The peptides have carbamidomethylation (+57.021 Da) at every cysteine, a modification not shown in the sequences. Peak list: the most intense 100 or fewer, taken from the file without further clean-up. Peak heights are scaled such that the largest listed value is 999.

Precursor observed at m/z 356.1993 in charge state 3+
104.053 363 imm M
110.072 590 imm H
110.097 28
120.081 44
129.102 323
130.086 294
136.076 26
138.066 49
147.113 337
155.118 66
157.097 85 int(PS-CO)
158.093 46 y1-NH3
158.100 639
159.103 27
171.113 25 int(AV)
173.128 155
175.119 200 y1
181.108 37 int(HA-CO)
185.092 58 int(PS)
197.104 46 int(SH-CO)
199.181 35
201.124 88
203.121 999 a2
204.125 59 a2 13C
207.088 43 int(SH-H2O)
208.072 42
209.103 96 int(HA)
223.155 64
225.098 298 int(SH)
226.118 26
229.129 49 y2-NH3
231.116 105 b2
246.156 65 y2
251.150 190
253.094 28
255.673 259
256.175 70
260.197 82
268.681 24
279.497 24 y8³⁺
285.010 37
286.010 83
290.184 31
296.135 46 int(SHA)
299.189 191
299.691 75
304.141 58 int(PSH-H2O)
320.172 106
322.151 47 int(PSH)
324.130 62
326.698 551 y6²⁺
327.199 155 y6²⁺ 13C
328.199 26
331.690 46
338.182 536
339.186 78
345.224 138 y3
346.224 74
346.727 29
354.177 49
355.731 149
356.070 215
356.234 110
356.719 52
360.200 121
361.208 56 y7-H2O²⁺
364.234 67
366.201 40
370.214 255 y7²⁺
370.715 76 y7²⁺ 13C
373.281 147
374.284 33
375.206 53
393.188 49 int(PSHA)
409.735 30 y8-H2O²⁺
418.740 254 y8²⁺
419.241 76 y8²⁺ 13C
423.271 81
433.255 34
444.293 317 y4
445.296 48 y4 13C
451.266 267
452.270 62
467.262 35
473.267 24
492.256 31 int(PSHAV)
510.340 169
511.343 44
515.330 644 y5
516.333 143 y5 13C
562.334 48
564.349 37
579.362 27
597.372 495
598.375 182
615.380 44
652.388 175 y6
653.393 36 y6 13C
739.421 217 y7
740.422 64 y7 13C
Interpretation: MVPSHAVVAR - firm
Modified residues: none
Calculated mass: 1065.5753 Da
Explained intensity: 49%
Protein: Serotransferrin (TF, Q29443)
Protein's organism: Bos taurus
Observed mass: 1065.576 Da
Cleavage: one end was not made by the enzyme
Order not shown by the fragments: M1-V2

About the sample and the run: Digestion: trypsin. Analysis was carried out on Q Exactive HF-X.